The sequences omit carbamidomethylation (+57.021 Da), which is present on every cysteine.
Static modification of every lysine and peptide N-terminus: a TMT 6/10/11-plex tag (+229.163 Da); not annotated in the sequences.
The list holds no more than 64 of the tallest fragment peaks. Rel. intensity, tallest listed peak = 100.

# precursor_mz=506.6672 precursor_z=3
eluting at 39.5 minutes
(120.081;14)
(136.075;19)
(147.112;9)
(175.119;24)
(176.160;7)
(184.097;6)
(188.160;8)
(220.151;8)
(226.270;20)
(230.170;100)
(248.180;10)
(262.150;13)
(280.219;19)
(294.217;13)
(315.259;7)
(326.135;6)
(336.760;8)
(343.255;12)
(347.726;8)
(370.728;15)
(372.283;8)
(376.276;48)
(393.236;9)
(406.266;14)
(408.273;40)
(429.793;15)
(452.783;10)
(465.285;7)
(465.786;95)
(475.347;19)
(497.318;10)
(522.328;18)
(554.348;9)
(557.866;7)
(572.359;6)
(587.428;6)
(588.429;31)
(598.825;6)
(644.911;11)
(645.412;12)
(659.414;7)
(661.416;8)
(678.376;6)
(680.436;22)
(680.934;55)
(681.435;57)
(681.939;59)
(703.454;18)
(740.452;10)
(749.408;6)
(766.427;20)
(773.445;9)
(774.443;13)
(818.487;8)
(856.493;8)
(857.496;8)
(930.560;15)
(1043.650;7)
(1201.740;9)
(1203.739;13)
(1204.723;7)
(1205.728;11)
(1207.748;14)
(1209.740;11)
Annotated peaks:
* 376.276 = y1 +K
* 475.347 = y2 +V
* 588.429 = y3 +L
* 703.454 = y4 +D
* 818.487 = y5 +N(deam)
* 587.428 = b1 +K
* 294.217 = b1++
* 408.273 = b3++ +LN(deam)
* 930.560 = b4 +D
* 465.786 = b4++
* 1043.650 = b5 +L
* 522.328 = b5++
* 230.170 = intact tag
Plausible peptides:
- KLN(deam)DLVK (confident, 99%)
Formula: C61[13C]12H127N12[15N]3O18; Calculated mass: 1516.9797 Da; Precursor mass error: +0.0 ppm; Backbone bonds with an ion: 6 of 6; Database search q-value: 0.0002; Taxon: Homo sapiens; Observed mass: 1516.980 Da

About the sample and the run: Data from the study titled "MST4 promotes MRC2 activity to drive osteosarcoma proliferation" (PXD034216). Species sampled: Homo sapiens. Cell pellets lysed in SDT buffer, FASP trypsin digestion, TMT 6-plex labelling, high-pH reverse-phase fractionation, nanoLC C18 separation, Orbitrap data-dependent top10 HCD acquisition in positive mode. Sample conditions: strain: SaOS-2; material: osteosarcoma cells; tmt mix: MST4 overexpression and empty vector control, three replicates each. The enzyme used for digestion was trypsin. MS2 spectra: HCD, acquired on Orbitrap Fusion.